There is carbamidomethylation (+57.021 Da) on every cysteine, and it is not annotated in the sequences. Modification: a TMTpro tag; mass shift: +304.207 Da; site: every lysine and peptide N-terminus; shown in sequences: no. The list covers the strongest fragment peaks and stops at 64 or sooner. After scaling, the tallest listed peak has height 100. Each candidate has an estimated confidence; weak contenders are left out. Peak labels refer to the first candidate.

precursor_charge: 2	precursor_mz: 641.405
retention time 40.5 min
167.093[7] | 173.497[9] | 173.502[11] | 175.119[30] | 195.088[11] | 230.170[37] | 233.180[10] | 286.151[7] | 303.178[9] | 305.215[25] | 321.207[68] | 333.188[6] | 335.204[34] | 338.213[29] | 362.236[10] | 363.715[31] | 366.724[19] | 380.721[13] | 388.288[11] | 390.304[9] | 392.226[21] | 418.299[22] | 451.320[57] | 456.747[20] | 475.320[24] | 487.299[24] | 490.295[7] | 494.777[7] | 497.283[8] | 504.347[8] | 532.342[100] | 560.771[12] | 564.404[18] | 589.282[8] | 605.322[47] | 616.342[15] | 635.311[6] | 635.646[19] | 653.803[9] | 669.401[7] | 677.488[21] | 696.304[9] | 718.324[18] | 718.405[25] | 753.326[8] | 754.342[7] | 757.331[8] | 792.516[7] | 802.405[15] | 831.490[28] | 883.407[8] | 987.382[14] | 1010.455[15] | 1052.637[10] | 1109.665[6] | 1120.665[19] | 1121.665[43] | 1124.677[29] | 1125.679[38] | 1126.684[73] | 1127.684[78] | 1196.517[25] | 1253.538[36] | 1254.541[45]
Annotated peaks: 451.320 is y1 +K, 564.404 is y2 +L, 677.488 is y3 +L, 792.516 is y4 +D, 362.236 is b1 +G, 490.295 is b3 +GA, 605.322 is b4 +D, 718.405 is b5 +L, 831.490 is b6 +L, 305.215 is cleaved tag
Likeliest peptide: GGADLLK
Confidence: 95%
Elemental formula: C45[13C]14H102N10[15N]4O16
Matched intensity: 17%
Source protein: Upstream binding protein 1 (Predicted), isoform CRA_b (Ubp1_predicted, A6I3M8)
Position in protein: 77-83
Taxon: Rattus norvegicus

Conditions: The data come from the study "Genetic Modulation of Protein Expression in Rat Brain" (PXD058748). The sample material stems from Rattus norvegicus. The sample: material: whole brain. The digesting enzyme was trypsin. Fragmentation was carried out by HCD, with Orbitrap Fusion as the instrument.